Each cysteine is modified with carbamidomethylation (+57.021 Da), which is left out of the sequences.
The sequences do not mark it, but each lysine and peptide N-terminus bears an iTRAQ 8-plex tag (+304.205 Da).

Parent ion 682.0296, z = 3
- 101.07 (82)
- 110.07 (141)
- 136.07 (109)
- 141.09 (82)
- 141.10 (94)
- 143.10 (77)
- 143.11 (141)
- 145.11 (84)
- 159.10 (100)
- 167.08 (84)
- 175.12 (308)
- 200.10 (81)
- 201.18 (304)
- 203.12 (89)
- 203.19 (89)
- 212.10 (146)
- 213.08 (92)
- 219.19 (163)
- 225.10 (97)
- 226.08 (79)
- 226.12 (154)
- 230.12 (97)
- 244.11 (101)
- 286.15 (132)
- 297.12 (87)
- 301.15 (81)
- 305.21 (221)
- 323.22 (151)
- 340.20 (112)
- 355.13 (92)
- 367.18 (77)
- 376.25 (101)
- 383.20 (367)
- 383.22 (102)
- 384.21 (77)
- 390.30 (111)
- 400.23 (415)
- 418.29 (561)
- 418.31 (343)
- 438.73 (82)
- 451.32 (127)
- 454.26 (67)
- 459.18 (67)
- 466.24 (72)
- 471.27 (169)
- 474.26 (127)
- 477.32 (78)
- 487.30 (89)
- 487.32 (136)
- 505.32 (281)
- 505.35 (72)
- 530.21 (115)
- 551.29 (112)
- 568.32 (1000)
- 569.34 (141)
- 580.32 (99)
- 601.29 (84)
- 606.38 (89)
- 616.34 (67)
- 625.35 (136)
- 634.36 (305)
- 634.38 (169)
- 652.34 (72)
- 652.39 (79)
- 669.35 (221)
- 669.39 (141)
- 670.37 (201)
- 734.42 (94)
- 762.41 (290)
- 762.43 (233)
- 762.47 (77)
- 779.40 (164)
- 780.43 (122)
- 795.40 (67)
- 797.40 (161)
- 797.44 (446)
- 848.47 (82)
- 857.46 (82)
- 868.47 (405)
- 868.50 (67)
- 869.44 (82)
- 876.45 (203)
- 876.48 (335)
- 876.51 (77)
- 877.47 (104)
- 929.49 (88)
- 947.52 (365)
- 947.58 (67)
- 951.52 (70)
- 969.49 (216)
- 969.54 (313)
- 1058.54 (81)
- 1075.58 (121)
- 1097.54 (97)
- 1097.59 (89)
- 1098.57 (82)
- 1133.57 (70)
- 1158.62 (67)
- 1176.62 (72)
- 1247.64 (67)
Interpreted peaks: imm(Q) = 101.07; y1 = 175.12; int(AQ) = 200.10; int(PQ) = 226.12; y2-NH3 = 286.15; int(AQT) = 301.15; y3-NH3 = 383.20; a1 = 390.30; y3 = 400.23; b1 = 418.29; y4 = 471.27; b2-H2O = 487.32; b2 = 505.32; y5-NH3 = 551.29; y5 = 568.32; a3 = 606.38; b3 = 634.36; y6-NH3 = 652.34; y6 = 669.35; b4 = 762.43; y7-H2O = 779.40; y8 = 868.47; b5 = 876.48; b6-H2O = 929.49; b6 = 947.52; b7-NH3 = 1058.54; b7 = 1075.58; y10 = 1097.59; b8-H2O = 1158.62; b8 = 1176.62; b9 = 1247.64
Suggested sequence: LSEQNAQTAQTPAPQR 0.99
Molecular formula: C78[13C]7H142N27[15N]O30
Precursor mass error: +0.9 ppm
Matched intensity: 45%
Bonds covered: 14 of 15
Neutral mass: 2043.067 Da

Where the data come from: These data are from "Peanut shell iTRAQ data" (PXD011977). The sample under study is from Arachis hypogaea. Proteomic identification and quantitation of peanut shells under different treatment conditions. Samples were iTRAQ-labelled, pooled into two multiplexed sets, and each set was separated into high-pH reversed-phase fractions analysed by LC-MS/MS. The sample: run type: fraction series; material: shell; extract: high-pH reversed-phase peptide fraction; itraq channels: mixed treatment conditions. Digestion enzyme: trypsin. The data come from TripleTOF 5600.